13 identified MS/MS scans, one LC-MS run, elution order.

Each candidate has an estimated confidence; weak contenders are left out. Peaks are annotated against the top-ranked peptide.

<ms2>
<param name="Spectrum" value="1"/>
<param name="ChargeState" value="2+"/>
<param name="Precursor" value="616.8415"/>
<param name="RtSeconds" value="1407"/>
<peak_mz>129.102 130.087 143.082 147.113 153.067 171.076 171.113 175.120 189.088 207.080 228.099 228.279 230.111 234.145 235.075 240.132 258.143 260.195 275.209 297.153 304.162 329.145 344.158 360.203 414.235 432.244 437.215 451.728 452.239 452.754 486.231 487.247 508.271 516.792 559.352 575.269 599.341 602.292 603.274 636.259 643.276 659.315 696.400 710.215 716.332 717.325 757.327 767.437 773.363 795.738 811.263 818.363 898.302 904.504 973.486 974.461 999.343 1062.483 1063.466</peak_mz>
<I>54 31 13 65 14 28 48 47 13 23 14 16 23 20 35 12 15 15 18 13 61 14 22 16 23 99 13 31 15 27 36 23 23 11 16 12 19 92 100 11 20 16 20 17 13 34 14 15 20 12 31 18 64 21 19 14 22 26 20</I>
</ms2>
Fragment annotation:
y1 +K: 147.113
y2 +I: 260.195
y5 +VEA: 559.352
y6 +H: 696.400
y7 +A: 767.437
y8 +H: 904.504
y8 2+: 452.754
y9 2+ +Q: 516.792
b8 2+: 451.728
b9 +A: 973.486
b9 2+: 487.247
y1-H2O: 129.102
y1-NH3: 130.087
y9-NH3 2+: 508.271
Best candidate: VTQHAHVEAIK
Certainty: 99%
Modified residues: none
Measured neutral mass: 1231.668 Da
Residues whose order the peaks leave open: V1-T2, V7-E8

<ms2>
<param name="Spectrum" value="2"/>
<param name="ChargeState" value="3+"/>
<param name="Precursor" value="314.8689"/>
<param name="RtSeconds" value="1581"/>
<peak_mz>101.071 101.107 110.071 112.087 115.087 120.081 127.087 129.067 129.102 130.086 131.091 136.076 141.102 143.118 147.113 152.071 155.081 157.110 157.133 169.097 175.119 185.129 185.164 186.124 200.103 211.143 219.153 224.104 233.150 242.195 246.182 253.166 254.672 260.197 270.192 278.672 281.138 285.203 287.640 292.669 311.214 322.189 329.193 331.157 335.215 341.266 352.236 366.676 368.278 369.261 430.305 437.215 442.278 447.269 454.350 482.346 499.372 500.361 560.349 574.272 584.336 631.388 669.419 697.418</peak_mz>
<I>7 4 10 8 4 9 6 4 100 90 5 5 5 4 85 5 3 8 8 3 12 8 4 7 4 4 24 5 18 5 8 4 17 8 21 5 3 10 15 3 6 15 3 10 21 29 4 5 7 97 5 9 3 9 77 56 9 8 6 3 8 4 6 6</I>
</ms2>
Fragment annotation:
y1 +K: 147.113
y2 +V: 246.182
y4 +AL: 430.305
b2 +RK: 285.203
b5 +PMA: 584.336
b5 2+: 292.669
b6 +L: 697.418
y1-H2O: 129.102
y1-NH3: 130.086
a6: 669.419
imm K: 101.107
imm R-NH3: 112.087
y1-NH3 M+1: 131.091
Best candidate: RKPMALVK
Certainty: 99%
Modified residues: none
Measured neutral mass: 941.585 Da
Residues whose order the peaks leave open: R1-K2, P3-M4

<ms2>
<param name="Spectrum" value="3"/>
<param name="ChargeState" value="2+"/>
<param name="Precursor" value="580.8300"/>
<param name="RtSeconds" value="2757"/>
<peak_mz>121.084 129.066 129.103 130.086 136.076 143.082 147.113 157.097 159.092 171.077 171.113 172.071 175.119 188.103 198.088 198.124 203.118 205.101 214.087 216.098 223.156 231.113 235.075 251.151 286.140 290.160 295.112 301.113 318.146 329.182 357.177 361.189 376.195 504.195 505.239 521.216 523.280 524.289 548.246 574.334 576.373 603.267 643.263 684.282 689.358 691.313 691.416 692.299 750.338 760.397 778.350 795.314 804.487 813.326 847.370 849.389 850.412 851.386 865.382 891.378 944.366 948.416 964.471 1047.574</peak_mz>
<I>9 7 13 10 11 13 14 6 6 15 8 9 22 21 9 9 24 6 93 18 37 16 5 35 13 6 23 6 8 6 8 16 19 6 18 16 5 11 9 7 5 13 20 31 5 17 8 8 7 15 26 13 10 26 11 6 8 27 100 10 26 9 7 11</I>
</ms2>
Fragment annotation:
y1 +K: 147.113
y5: 576.373
y7 +ID: 804.487
y10 +GDA: 1047.574
y10 2+: 524.289
b2 +LG: 171.113
b3 +D: 286.140
b4 +A: 357.177
y1-H2O: 129.103
y1-NH3: 130.086
a4: 329.182
Best candidate: LGDAIDKTSLK
Certainty: 90%
Modified residues: none
Measured neutral mass: 1159.645 Da
Residues whose order the peaks leave open: I5-D6, K7-L10
Probable co-eluting peptide: FM(+15.99)SSWESNR, charge 2, m/z 580.24; its peaks: y1 175.119, b2 295.112, y3 376.195, y4 505.239, y5 691.313, y6 778.350, y7 865.382

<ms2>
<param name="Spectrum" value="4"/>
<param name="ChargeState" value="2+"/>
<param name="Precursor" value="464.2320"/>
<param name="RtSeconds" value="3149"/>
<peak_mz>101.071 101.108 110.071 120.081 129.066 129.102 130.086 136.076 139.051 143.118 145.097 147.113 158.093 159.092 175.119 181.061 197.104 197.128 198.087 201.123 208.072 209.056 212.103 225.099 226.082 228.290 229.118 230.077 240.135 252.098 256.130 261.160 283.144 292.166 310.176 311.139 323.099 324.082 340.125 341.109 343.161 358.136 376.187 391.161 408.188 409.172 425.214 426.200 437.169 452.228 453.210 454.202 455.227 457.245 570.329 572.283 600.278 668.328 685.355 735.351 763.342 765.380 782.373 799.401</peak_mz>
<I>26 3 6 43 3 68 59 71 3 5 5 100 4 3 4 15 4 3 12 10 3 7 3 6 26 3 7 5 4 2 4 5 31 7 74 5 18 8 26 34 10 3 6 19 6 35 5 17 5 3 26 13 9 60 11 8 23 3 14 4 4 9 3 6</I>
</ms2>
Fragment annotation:
y1 +K: 147.113
y2 +Y: 310.176
y3 +F: 457.245
y4 +I: 570.329
y5 +D: 685.355
y6 +N: 799.401
b3 +QND: 358.136
y1-H2O: 129.102
y1-NH3: 130.086
y2-H2O: 292.166
y5-NH3: 668.328
y6-NH3: 782.373
b2-H2O: 225.099
b2-NH3: 226.082
b3-H2O: 340.125
b3-NH3: 341.109
b4-H2O: 453.210
b5-H2O: 600.278
b6-H2O: 763.342
a1: 101.071
precursor-H2O 2+: 455.227
internal DI-CO: 201.123
internal DI: 229.118
internal ND: 230.077
internal IF: 261.160
internal FY-CO: 283.144
internal FY: 311.139
internal NDI: 343.161
internal DIF: 376.187
imm K: 101.108
imm F: 120.081
imm Y: 136.076
Best candidate: QNDIFYK
Certainty: 99%
Modified residues: none
Measured neutral mass: 926.449 Da
Residues whose order the peaks leave open: none

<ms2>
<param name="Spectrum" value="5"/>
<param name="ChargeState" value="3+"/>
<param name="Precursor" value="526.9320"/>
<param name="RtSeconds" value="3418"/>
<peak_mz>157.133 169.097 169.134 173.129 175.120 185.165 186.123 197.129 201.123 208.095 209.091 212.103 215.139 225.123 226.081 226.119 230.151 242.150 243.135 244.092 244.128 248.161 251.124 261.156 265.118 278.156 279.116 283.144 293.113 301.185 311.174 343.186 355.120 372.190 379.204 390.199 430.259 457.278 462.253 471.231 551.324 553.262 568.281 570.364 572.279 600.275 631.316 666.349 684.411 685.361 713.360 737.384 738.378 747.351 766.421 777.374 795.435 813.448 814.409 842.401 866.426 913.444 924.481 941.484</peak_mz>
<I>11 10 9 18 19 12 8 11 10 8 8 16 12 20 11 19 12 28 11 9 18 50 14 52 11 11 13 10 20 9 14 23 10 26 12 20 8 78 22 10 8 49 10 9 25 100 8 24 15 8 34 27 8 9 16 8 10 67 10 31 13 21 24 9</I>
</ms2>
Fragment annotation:
y2 +NK: 261.156
y3 +E: 390.199
y4 +Y: 553.262
y5 +L: 666.349
y6 +A: 737.384
y7 +E: 866.426
b4: 471.231
b5 +E: 600.275
b6 +I: 713.360
b7 +E: 842.401
b8 +A: 913.444
y2-NH3: 244.128
y3-H2O: 372.190
a5: 572.279
a6: 685.361
a7: 814.409
Best candidate: ANREEIEALYENK
Certainty: 99%
Modified residues: none
Measured neutral mass: 1577.774 Da
Residues whose order the peaks leave open: A1-E4, N12-K13

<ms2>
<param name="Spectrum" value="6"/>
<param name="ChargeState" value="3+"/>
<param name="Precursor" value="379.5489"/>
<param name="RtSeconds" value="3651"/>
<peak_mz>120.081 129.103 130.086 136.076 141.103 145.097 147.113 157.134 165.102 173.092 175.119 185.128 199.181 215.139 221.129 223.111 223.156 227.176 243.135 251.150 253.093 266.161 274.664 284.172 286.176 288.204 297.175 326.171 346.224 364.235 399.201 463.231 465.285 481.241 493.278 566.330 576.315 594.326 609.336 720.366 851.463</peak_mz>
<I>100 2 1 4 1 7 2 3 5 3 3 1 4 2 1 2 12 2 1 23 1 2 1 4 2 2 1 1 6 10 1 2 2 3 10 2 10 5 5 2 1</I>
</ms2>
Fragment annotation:
y1 +K: 147.113
y2 +H: 284.172
y3 +D: 399.201
y5 +PL: 609.336
y7 +LE: 851.463
b2 +TA: 173.092
b3 +I: 286.176
y1-H2O: 129.103
y1-NH3: 130.086
y2-H2O: 266.161
y6-H2O: 720.366
a2: 145.097
Best candidate: TAILEPLDHK
Certainty: 90%
Modified residues: none
Measured neutral mass: 1135.625 Da
Residues whose order the peaks leave open: T1-A2, L4-E5, P6-L7

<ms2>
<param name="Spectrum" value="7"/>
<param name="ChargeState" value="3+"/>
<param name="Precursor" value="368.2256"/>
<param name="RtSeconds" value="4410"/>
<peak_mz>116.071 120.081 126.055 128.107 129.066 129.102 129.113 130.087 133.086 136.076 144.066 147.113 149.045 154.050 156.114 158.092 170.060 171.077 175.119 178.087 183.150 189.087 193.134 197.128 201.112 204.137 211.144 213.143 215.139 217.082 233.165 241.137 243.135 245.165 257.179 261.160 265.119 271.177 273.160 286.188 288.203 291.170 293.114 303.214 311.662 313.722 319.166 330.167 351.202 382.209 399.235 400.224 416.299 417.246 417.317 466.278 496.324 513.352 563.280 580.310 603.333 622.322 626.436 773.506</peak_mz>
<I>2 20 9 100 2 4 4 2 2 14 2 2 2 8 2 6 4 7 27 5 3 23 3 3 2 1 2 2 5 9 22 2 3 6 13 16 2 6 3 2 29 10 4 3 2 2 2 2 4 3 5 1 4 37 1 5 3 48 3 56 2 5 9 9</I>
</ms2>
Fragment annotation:
y1 +R: 175.119
y2 +K: 303.214
y3 +I: 416.299
y4 +P: 513.352
y4 2+: 257.179
y5 +I: 626.436
y5 2+: 313.722
y6 +F: 773.506
b2 +SE: 217.082
b3 +I: 330.167
y1-NH3: 158.092
y2-NH3: 286.188
y4-NH3: 496.324
a2: 189.087
imm F: 120.081
imm R: 129.113
Best candidate: SEIFIPIKR
Certainty: 99%
Modified residues: none
Measured neutral mass: 1101.655 Da
Residues whose order the peaks leave open: S1-E2

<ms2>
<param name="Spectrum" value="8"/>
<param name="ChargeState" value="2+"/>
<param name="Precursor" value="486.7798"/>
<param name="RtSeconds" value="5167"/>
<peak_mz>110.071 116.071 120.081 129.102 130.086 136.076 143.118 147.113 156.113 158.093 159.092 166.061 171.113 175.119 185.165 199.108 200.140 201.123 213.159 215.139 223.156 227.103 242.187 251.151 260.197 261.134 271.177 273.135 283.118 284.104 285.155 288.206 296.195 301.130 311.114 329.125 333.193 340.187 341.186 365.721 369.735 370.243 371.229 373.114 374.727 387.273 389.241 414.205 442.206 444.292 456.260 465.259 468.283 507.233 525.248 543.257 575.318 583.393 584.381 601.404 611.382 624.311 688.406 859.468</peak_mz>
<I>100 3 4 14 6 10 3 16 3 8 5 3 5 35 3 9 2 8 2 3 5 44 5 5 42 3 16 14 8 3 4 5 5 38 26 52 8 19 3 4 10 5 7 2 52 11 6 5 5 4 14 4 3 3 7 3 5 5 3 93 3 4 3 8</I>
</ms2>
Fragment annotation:
y1 +K: 147.113
y2 +W: 333.193
y4 +EL: 575.318
y5 +I: 688.406
y7 +GN: 859.468
b2 +LG: 171.113
b3 +N: 285.155
y1-H2O: 129.102
y1-NH3: 130.086
a2: 143.118
imm W: 159.092
Best candidate: LGNIELWK
Certainty: 90%
Modified residues: none
Measured neutral mass: 971.545 Da
Residues whose order the peaks leave open: E5-L6

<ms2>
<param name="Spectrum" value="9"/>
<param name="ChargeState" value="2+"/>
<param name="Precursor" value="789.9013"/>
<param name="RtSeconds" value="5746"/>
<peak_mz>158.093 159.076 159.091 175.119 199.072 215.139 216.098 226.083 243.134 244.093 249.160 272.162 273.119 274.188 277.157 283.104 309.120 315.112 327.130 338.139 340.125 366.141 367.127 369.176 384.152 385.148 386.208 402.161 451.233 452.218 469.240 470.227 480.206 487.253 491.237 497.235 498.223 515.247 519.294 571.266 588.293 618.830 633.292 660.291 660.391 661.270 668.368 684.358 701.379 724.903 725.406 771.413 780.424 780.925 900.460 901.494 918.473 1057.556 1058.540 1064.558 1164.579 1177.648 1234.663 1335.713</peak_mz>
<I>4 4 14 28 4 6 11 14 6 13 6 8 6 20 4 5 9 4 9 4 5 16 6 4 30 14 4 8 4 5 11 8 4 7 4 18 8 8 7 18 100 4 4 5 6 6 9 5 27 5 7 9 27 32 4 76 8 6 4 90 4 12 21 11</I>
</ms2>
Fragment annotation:
y1 +R: 175.119
y2 +V: 274.188
y4 +GC(+57.02): 491.237
y5 +P: 588.293
y6 +L: 701.379
y8 +LS: 901.494
y9 +Y: 1064.558
y10 +L: 1177.648
y11 +G: 1234.663
y12 +T: 1335.713
b2 +EN: 244.093
b4 +TG: 402.161
b5 +L: 515.247
y1-NH3: 158.093
y5-NH3: 571.266
b2-H2O: 226.083
b3-H2O: 327.130
b4-H2O: 384.152
b5-H2O: 497.235
b5-NH3: 498.223
a2: 216.098
a5: 487.253
internal TG: 159.076
internal LY-CO: 249.160
internal TGL: 272.162
internal NTG: 273.119
internal LY: 277.157
internal PGC(+57.02): 315.112
Best candidate: ENTGLYLSLPGC(+57.02)VR
Certainty: 99%
Modified residues: carbamidomethylation on C12
Measured neutral mass: 1577.788 Da
Residues whose order the peaks leave open: E1-N2, L7-S8, G11-C12

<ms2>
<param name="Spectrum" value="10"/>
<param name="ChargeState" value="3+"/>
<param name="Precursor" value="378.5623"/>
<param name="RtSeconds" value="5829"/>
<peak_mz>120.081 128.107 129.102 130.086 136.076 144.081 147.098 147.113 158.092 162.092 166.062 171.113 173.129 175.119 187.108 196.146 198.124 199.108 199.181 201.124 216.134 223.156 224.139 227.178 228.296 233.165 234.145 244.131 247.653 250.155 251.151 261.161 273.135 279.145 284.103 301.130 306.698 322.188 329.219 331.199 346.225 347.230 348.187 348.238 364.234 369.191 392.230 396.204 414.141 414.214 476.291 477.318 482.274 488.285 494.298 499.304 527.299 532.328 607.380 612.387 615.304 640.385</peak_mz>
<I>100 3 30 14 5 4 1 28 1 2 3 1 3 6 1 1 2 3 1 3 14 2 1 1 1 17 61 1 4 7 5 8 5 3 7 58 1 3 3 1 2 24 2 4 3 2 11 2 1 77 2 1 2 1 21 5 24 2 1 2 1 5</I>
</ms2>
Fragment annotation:
y1 +K: 147.113
y2 +S: 234.145
y3 +L: 347.230
y4 +F: 494.298
y4 2+: 247.653
y5 +I: 607.380
b2 +YH: 301.130
b3 +L: 414.214
b4 +L: 527.299
b5 +I: 640.385
y1-H2O: 129.102
y1-NH3: 130.086
y2-H2O: 216.134
y3-H2O: 329.219
y4-H2O: 476.291
b3-H2O: 396.204
a2: 273.135
a4: 499.304
a5: 612.387
internal LS-CO: 173.129
internal LL-CO: 199.181
internal LS: 201.124
internal HL-CO: 223.156
internal LL: 227.178
internal IF-CO: 233.165
internal HL: 251.151
internal IF: 261.161
internal HLL: 364.234
internal HLLI: 477.318
imm F: 120.081
imm Y: 136.076
Best candidate: YHLLIFLSK
Certainty: 99%
Modified residues: none
Measured neutral mass: 1132.665 Da
Residues whose order the peaks leave open: Y1-H2

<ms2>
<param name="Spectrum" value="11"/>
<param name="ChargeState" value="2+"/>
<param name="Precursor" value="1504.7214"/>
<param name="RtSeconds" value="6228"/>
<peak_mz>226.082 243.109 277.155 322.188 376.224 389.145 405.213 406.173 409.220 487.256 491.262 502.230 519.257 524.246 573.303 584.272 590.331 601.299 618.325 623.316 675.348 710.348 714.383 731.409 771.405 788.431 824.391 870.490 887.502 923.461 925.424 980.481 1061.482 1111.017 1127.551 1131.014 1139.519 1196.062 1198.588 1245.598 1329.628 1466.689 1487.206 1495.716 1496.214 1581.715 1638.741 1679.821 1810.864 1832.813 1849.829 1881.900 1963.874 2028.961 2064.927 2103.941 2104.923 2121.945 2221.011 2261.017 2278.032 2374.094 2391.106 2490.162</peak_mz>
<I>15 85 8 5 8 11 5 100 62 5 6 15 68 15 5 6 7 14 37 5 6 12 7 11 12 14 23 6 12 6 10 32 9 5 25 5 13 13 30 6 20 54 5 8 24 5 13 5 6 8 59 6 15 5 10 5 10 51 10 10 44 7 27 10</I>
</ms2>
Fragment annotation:
y2 +FR: 322.188
y3 +S: 409.220
y4 +D: 524.246
y5 +V: 623.316
y6 +S: 710.348
y7 +N: 824.391
y8 +V: 923.461
y9 +G: 980.481
y10 +F: 1127.551
y11 +A: 1198.588
y12 +M: 1329.628
y13 +H: 1466.689
y14 +D: 1581.715
y15 +G: 1638.741
y17 +PN: 1849.829
y17 2+: 925.424
y18 +N: 1963.874
y19 +T: 2064.927
y20 +G: 2121.945
y20 2+: 1061.482
y21 +V: 2221.011
y21 2+: 1111.017
y22 +G: 2278.032
y22 2+: 1139.519
y23 +L: 2391.106
y23 2+: 1196.062
y24 2+ +V: 1245.598
b2 +NQ: 243.109
b3 +Y: 406.173
b4 +L: 519.257
b5 +V: 618.325
b6 +L: 731.409
b7 +G: 788.431
b8 +V: 887.502
b16: 1679.821
b17 +M: 1810.864
b18 +A: 1881.900
b19 +F: 2028.961
y17-NH3: 1832.813
y20-H2O: 2103.941
y20-NH3: 2104.923
y22-NH3: 2261.017
y22-NH3 2+: 1131.014
y23-NH3: 2374.094
b2-NH3: 226.082
b3-NH3: 389.145
b4-NH3: 502.230
b5-NH3: 601.299
b6-NH3: 714.383
b7-NH3: 771.405
a4: 491.262
a5: 590.331
precursor-H2O 2+: 1495.716
precursor-NH3 2+: 1496.214
internal YL: 277.155
internal YLV: 376.224
internal QYL: 405.213
Best candidate: NQYLVLGVGTNPNGDHMAFGVNSVDSFR
Certainty: 99%
Modified residues: none
Measured neutral mass: 3007.428 Da
Residues whose order the peaks leave open: N1-Q2, P12-N13, F27-R28

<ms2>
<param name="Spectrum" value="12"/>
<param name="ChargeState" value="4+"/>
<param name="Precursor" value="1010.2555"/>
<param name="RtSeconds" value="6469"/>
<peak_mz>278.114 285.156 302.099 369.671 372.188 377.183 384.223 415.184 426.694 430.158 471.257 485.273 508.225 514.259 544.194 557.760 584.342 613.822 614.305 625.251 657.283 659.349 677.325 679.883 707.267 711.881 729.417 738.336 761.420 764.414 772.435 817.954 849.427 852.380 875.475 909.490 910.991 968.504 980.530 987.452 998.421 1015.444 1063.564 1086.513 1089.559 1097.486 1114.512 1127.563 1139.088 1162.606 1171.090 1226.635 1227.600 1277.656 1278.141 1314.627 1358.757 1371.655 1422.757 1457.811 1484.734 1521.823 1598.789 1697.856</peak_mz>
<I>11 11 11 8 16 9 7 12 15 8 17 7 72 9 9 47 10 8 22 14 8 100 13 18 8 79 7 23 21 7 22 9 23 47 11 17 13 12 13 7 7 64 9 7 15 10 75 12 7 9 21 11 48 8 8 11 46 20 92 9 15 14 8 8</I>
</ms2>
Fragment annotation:
y7: 659.349
y8 +L: 772.435
y9 +H: 909.490
y10 +A: 980.530
y11 +M(+15.99): 1127.563
y12 +V: 1226.635
y12 2+: 613.822
y14 +PV: 1422.757
y14 2+: 711.881
y15 +V: 1521.823
y15 2+: 761.420
y16 2+ +I: 817.954
y17 2+ +D: 875.475
y18 2+ +A: 910.991
y19 2+ +D: 968.504
y21 2+ +NQ: 1089.559
y22 2+ +Y: 1171.090
y24 2+ +NV: 1277.656
b5: 625.251
b6 +L: 738.336
b6 2+: 369.671
b7 +N: 852.380
b7 2+: 426.694
b8 +Y: 1015.444
b8 2+: 508.225
b9 +V: 1114.512
b9 2+: 557.760
b10 +I: 1227.600
b10 2+: 614.305
b11 +S: 1314.627
b12 +G: 1371.655
b13 +I: 1484.734
b14 +N: 1598.789
b15 +V: 1697.856
b15 2+: 849.427
y11-CH4SO: 1063.564
y14-CH4SO: 1358.757
y14-CH4SO 2+: 679.883
y15-CH4SO 2+: 729.417
y22-CH4SO 2+: 1139.088
b8-NH3: 998.421
b9-NH3: 1097.486
b12-H2O 2+: 677.325
a8: 987.452
a9: 1086.513
internal NY: 278.114
internal GIN: 285.156
internal DAD: 302.099
internal SGIN: 372.188
internal NYV: 377.183
internal GINV: 384.223
internal DADI: 415.184
internal QDAD: 430.158
Best candidate: HVC(+57.02)NNLNYVISGINVYNQDADIVPVVM(+15.99)AHLPAGTSAR
Certainty: 99%
Modified residues: carbamidomethylation on C3 and oxidation on M27
Measured neutral mass: 4036.993 Da
Residues whose order the peaks leave open: H1-N5, N17-Q18, P24-V25, P31-R37

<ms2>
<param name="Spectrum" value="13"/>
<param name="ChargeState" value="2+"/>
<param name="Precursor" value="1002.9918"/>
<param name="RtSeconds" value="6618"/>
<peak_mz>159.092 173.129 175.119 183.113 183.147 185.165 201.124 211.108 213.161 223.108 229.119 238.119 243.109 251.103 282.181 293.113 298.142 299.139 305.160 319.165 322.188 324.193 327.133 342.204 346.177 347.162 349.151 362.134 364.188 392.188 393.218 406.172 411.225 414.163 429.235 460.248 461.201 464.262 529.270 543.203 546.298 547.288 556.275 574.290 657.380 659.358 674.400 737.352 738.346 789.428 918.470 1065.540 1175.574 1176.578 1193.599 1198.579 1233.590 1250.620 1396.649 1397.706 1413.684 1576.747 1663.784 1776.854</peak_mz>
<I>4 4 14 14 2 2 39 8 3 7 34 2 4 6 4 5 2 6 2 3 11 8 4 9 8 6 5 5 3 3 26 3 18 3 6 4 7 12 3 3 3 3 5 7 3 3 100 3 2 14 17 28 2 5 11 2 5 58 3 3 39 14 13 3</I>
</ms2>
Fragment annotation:
y1 +R: 175.119
y2 +F: 322.188
y4 +AA: 464.262
y6 +PI: 674.400
y7 +D: 789.428
y8 +E: 918.470
y9 +F: 1065.540
y10 +Q: 1193.599
y11 +G: 1250.620
y12 +Y: 1413.684
y13 +Y: 1576.747
y14 +S: 1663.784
y15 +L: 1776.854
b2 +EV: 229.119
b3 +L: 342.204
b4 +S: 429.235
y2-NH3: 305.160
y6-NH3: 657.380
y10-NH3: 1176.578
y11-NH3: 1233.590
y12-NH3: 1396.649
b2-H2O: 211.108
b3-H2O: 324.193
b4-H2O: 411.225
b5-H2O: 574.290
b6-H2O: 737.352
a2: 201.124
internal VL-CO: 185.165
internal VL: 213.161
internal SY-CO: 223.108
internal SY: 251.103
internal PIA: 282.181
internal YY-CO: 299.139
internal YY: 327.133
internal LSY-H2O: 346.177
internal YGQ: 349.151
internal LSY: 364.188
Best candidate: EVLSYYGQFEDPIAAFR
Certainty: 99%
Modified residues: none
Measured neutral mass: 2003.969 Da
Residues whose order the peaks leave open: E1-V2, P12-I13

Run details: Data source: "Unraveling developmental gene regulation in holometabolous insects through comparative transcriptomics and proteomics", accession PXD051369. Biological source: Bombyx mori. Recorded for this sample: material: whole animal; time: egg, freshly laid (white); stage: egg. The proteins underwent trypsin digestion. Spectra from Orbitrap Exploris 480, fragmentation method HCD.